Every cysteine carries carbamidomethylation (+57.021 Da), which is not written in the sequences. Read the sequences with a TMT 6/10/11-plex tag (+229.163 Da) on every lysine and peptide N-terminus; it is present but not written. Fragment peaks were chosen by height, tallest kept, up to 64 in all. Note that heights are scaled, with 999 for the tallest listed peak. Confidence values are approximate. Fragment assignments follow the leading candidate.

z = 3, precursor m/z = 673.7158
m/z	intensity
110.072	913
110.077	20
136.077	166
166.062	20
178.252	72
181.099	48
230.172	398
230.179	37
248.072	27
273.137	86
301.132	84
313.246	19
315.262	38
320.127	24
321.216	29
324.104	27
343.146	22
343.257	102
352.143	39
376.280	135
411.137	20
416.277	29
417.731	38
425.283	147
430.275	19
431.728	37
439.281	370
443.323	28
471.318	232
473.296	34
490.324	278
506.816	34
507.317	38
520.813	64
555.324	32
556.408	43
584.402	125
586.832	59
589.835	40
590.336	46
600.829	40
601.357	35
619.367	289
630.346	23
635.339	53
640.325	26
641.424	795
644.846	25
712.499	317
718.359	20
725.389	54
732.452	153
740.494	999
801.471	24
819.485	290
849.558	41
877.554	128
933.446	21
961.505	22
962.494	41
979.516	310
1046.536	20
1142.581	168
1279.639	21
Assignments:
mz,ion
376.280,y1
490.324,y2
619.367,y3
732.452,y4
819.485,y5
979.516,y6
1142.581,y7
1279.639,y8
640.325,y8(2+)
343.257,b1
471.318,b2
584.402,b3
641.424,b4
740.494,b5
877.554,b6
439.281,b6(2+)
520.813,b7(2+)
600.829,b8(2+)
473.296,y2-17
601.357,y3-18
801.471,y5-18
961.505,y6-18
962.494,y6-17
430.275,b6-18(2+)
635.339,b9-18(2+)
315.262,a1
443.323,a2
556.408,a3
712.499,a5
849.558,a6
248.072,internal-CS
273.137,internal-HY-28
301.132,internal-HY
324.104,internal-YC
411.137,internal-YCS
110.072,immonium H
136.077,immonium Y
230.172,whole tag
Best match: LQLGVHYCSLENK
Match confidence: 99%
Chemical formula: C84[13C]8H149N21[15N]2O25S
Matched intensity: 87%
Bonds covered: 12 of 12
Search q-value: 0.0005
Protein match: Radical SAM domain protein (Dhaf_2925, B8FYM5)
Organism: Desulfitobacterium hafniense
Measured neutral mass: 2018.126 Da
Probable second peptide in the scan: FQYGHLITNPPYGER, 3+, precursor 674.36. Ions: y6 718.359, b4 725.389, y8 933.446, y9 1046.536

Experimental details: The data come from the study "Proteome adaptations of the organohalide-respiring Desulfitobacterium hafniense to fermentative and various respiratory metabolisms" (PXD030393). Sample species: Desulfitobacterium hafniense DCB-2. Recorded for this sample: strain: DCB-2; material: cells; extract: OFF-Gel peptide fraction; fraction: 09. The protein sample was treated with trypsin for digestion. For these measurements the instrument was Orbitrap Fusion Lumos and fragmentation was done by HCD.